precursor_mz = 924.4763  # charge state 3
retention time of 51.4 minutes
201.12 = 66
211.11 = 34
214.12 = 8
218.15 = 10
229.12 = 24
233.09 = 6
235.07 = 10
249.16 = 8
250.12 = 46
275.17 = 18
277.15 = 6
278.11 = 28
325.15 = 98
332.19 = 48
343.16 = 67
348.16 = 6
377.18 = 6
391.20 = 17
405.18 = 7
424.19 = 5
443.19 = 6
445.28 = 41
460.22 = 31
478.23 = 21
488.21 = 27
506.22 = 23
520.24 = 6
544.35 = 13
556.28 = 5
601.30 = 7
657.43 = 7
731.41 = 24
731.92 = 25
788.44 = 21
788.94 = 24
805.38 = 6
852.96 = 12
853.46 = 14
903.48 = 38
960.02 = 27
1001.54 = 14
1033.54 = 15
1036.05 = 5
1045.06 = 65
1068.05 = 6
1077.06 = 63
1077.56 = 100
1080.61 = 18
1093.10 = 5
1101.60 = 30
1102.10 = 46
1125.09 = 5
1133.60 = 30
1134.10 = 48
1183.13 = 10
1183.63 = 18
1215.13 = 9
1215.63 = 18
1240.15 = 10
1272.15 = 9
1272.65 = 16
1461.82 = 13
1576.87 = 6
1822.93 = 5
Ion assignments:
y2 +AK: 218.15
y3 +G: 275.17
y4 +G: 332.19
y5 +L: 445.28
y6 +V: 544.35
y7 +L: 657.43
y10 +PYY: 1080.61
y13 +PQR: 1461.82
y13^2+: 731.41
y14^2+ +N: 788.44
y15^2+ +E: 852.96
y16^2+ +T: 903.48
y17^2+ +L: 960.02
y18^2+ +M(+15.99): 1033.54
y19^2+ +S: 1077.06
y20^2+ +L: 1133.60
y21^2+ +Y: 1215.13
y22^2+ +N: 1272.15
b2 +EV: 229.12
b3 +N: 343.16
b4 +Y: 506.22
y18-CH4SO^2+: 1001.54
y19-CH4SO^2+: 1045.06
y19-H2O^2+: 1068.05
y20-CH4SO^2+: 1101.60
y20-NH3^2+: 1125.09
y21-CH4SO^2+: 1183.13
y22-CH4SO^2+: 1240.15
b2-H2O: 211.11
b3-H2O: 325.15
b4-H2O: 488.21
b5-H2O: 601.30
a2: 201.12
a4: 478.23
internal VN: 214.12
internal SM(+15.99): 235.07
internal YL-CO: 249.16
internal NY-CO: 250.12
internal YL: 277.15
internal NY: 278.11
internal LSM(+15.99): 348.16
internal VNY: 377.18
internal NYL: 391.20
internal PYY: 424.19
y13^2+ isotope: 731.92
y14^2+ isotope: 788.94
y15^2+ isotope: 853.46
y19^2+ isotope: 1077.56
y20-CH4SO^2+ isotope: 1102.10
y20^2+ isotope: 1134.10
y21-CH4SO^2+ isotope: 1183.63
y21^2+ isotope: 1215.63
y22^2+ isotope: 1272.65
Putative IDs:
1. EVNYLSM(+15.99)LTENPQRPYYLVLGGAK - almost certain
Modified residues: oxidation on M7; Formula: C125H195N31O38S; Calculated monoisotopic mass: 2770.4000 Da; Error: +2.5 ppm; Bond coverage: 17 of 23; Measured neutral mass: 2770.407 Da

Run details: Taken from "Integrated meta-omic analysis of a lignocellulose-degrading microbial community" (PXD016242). Recorded for this sample: organism: SEM1b microbial consortium (Ruminiclostridium thermocellum, Coprothermobacter proteolyticus, Methanothermobacter thermautotrophicus and others); material: cells from culture; medium: spruce cellulose medium; time: 23 h. The proteins were cleaved with trypsin. Run on Q Exactive, fragmented with HCD.